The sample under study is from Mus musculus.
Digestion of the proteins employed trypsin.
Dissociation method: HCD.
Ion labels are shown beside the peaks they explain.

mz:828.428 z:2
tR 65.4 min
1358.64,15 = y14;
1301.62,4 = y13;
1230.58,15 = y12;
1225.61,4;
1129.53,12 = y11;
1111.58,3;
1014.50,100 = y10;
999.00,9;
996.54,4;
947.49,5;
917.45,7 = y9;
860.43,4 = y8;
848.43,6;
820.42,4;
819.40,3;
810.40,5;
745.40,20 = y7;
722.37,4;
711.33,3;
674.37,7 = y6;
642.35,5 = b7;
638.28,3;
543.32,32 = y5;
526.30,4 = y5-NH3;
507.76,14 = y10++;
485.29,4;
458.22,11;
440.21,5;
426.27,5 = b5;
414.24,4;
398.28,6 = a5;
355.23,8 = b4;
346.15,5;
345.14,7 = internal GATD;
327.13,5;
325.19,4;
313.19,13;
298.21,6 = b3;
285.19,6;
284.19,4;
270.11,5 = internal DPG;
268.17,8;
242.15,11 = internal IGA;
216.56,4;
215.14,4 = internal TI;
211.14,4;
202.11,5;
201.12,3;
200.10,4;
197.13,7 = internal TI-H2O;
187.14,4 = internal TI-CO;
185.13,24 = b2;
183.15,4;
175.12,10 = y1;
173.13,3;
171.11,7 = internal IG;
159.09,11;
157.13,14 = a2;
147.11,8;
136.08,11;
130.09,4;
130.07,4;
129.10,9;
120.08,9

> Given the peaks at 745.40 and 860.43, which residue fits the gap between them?
Observed 115.03, residue mass 115.03, matched to aspartate (D).

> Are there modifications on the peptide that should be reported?
No.

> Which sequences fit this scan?
1. ALIGATDPGDAMPGTIR	99%

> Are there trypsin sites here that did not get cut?
There are none.